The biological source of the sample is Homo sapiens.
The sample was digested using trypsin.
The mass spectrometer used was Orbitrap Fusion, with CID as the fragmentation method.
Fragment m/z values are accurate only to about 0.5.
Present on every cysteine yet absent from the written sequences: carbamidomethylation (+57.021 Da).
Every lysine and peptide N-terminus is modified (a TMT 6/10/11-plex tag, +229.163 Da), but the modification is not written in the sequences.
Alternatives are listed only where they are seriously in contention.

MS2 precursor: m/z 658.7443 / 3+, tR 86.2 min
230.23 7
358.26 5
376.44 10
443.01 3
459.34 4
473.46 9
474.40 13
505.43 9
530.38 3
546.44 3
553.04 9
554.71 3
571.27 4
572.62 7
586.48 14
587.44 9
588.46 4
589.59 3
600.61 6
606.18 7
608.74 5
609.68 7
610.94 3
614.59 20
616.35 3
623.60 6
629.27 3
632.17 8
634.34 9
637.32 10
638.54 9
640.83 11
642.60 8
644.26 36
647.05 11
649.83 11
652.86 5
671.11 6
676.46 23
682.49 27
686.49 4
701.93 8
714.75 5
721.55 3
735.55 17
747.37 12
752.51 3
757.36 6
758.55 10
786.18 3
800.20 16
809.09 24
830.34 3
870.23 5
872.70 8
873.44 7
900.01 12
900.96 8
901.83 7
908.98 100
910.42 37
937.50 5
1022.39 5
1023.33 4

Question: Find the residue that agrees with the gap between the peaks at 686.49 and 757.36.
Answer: That is a gap of 70.87, so it matches alanine (A) (residue mass 71.04).

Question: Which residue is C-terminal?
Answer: Lysine, K.

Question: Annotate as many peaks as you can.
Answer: y(1) 376.44 | y(2) 505.43 | y(3) 634.34 | y(4) 747.37 | y(5)++ 553.04 | y(6)++ 609.68 | y(8)++ 701.93 | y(9)++ 758.55 | y(10)++ 809.09 | b(2) 459.34 | b(4) 686.49 | b(5) 757.36 | b(7)++ 614.59 | b(8)++ 671.11 | b(9)++ 735.55 | y(3)-H2O 616.35 | b(10)++ or y(10)-H2O++ 800.20

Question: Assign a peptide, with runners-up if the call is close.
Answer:
  QTLNAIKLEEK: 0.99

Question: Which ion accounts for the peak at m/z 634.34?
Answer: The ion observed at m/z 634.34 is y(3). It represents the last 3 residues (EEK), charge 1+.